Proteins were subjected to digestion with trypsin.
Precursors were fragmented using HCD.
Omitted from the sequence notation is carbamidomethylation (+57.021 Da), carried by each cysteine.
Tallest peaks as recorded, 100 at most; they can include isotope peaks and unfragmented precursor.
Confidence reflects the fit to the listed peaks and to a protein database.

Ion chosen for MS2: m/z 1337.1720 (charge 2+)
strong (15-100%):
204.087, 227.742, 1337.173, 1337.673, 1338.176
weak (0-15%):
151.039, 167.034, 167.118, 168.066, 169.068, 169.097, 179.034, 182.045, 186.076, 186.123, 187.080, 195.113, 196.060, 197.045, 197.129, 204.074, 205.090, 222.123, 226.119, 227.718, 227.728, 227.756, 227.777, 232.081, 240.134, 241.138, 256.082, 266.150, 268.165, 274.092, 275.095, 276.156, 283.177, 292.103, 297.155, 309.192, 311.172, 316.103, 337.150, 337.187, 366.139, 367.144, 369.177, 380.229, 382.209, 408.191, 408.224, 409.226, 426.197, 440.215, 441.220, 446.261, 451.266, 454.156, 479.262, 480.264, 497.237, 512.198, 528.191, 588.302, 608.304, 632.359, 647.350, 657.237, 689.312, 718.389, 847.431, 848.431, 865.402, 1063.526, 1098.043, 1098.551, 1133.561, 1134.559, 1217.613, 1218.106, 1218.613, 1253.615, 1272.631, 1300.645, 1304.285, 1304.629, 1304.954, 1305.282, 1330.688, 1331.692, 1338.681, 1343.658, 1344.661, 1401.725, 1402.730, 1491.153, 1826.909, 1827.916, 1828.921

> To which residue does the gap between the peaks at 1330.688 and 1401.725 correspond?
Gap 71.037: alanine (A), residue mass 71.037.

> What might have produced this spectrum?
APAPAAPAAEPQAEAPVASSEQSVAVKE
Conf.: 99%

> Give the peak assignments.
169.10 b2, 222.12 b3-H2O, 240.13 b3, 241.14 b3 isotope, 266.15 int. PAP, 268.17 int. APV, 276.16 y2, 297.16 int. PQA, 309.19 a4, 311.17 int. APAA, 337.19 b4, 369.18 int. PAAE, 380.23 a5, 408.22 b5, 409.23 b5 isotope, 426.20 int. AEPQ, 446.26 y4, 451.27 a6, 479.26 b6, 480.26 b6 isotope, 497.24 int. PQAEA, 632.36 y6, 647.35 b8, 718.39 b9, 847.43 b10, 848.43 b10 isotope, 1063.53 y10, 1098.04 y22++, 1098.55 y22++ isotope, 1133.56 y23++, 1134.56 y11, 1217.61 y25++, 1218.11 y25++ isotope, 1218.61 y25++ 2nd isotope, 1272.63 b14, 1330.69 y13, 1331.69 y13 isotope, 1337.17 p++, 1337.67 p++ isotope, 1338.18 p++ 2nd isotope, 1338.68 p++ 3rd isotope, 1343.66 b15, 1344.66 b15 isotope, 1401.73 y14, 1402.73 y14 isotope, 1826.91 y18, 1827.92 y18 isotope, 1828.92 y18 2nd isotope

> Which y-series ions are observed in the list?
y2, y4, y6, y10, y11, y13, y14, y18, y22, y23 and y25.

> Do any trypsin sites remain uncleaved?
1 in total, after K27.